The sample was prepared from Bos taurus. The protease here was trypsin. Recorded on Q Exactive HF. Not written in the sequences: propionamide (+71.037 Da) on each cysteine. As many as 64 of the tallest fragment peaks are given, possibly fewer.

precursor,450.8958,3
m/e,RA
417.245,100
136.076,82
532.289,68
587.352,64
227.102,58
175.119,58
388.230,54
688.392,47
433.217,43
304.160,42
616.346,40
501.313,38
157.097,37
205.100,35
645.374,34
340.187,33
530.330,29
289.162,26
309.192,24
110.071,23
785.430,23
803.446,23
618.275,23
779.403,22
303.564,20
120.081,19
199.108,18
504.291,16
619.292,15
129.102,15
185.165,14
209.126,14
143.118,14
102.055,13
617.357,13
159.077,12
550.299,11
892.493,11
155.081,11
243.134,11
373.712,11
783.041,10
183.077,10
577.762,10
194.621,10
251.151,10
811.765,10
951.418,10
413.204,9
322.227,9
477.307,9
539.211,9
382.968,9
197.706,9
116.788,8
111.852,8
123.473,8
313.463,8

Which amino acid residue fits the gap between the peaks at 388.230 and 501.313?
The gap is 113.083, which matches leucine or isoleucine (L/I), residue mass 113.084.

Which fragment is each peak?
175.119  y1 +R
289.162  y2 +N
388.230  y3 +V
194.621  y3++
501.313  y4 +L
616.346  y5 +D
779.403  y6 +Y
892.493  y7 +L
205.100  a2
340.187  internal PEL
618.275  internal PELYD
102.055  imm. E
136.076  imm. Y

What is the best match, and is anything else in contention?
  TMPELYDLVNR, confident

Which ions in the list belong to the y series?
y1, y2, y3, y4, y5, y6 and y7.

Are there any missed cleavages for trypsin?
Zero missed sites.

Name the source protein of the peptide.
Tissue alpha-L-fucosidase (FUCA1, Q2KIM0), residues 214 to 224.

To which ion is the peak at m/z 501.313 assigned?
m/z 501.313 = y4; the last 4 residues (LVNR), charge 1+.